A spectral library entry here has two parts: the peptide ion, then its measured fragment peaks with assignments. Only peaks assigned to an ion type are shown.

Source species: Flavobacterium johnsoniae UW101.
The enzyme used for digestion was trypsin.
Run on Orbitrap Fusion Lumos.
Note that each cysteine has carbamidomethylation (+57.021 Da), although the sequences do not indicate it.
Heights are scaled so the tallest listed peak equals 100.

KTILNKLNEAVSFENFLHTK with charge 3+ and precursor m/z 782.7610
212.138 | 15 [b2-H2O]
215.139 | 16 [internal-TI]
216.096 | 13 [internal-NE-CO]
239.113 | 32 [internal-HT]
243.145 | 13 [internal-NK]
244.091 | 31 [internal-NE]
248.159 | 29 [y2]
315.129 | 17 [internal-NEA]
343.232 | 14 [b3]
367.207 | 48 [y3-H2O]
385.217 | 72 [y3]
391.162 | 14 [internal-FEN]
456.317 | 13 [b4]
498.302 | 26 [y4]
553.331 | 22 [b5-NH3]
570.357 | 15 [b5]
645.365 | 16 [y5]
759.410 | 26 [y6]
870.436 | 11 [y7-H2O]
888.456 | 27 [y7]
925.576 | 13 [b8]
1035.516 | 29 [y8]
1036.525 | 31 [y8 13C]
1122.552 | 100 [y9]
1125.658 | 13 [b10]
1221.616 | 28 [y10]
1535.735 | 14 [y13]
Match probability: 0.99

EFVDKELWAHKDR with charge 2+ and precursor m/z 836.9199
159.091 | 4 [imm W]
175.118 | 58 [y1]
209.102 | 7 [internal-AH]
215.102 | 8 [internal-VD]
244.128 | 28 [internal-DK]
249.122 | 88 [a2]
259.106 | 21 [b2-H2O]
266.160 | 12 [internal-HK]
277.117 | 56 [b2]
290.145 | 17 [y2]
355.159 | 7 [internal-DKE-H2O]
358.174 | 9 [b3-H2O]
362.169 | 5 [internal-FVD]
373.170 | 7 [internal-DKE]
376.185 | 4 [b3]
395.181 | 5 [internal-WAH]
401.213 | 6 [y3-NH3]
418.239 | 22 [y3]
463.251 | 5 [y7 2+]
472.239 | 6 [internal-VDKE]
486.253 | 4 [internal-DKEL]
491.211 | 4 [b4]
538.271 | 10 [y4-NH3]
555.297 | 42 [y4]
591.820 | 20 [y9 2+]
609.307 | 9 [y5-NH3]
619.305 | 8 [b5]
626.334 | 73 [y5]
649.332 | 12 [y10 2+]
698.866 | 9 [y11 2+]
730.336 | 26 [b6-H2O]
748.347 | 15 [b6]
772.400 | 7 [y12 2+]
795.387 | 10 [y6-NH3]
812.411 | 99 [y6]
827.916 | 16 [p-H2O 2+]
828.417 | 18 [p-H2O 2+ 13C]
861.430 | 6 [b7]
908.469 | 6 [y7-NH3]
925.494 | 100 [y7]
1036.526 | 12 [y8-H2O]
1054.536 | 92 [y8]
1165.605 | 5 [y9-NH3]
1182.629 | 42 [y9]
1280.631 | 8 [y10-NH3]
1297.656 | 58 [y10]
1396.722 | 16 [y11]
Match probability: 0.99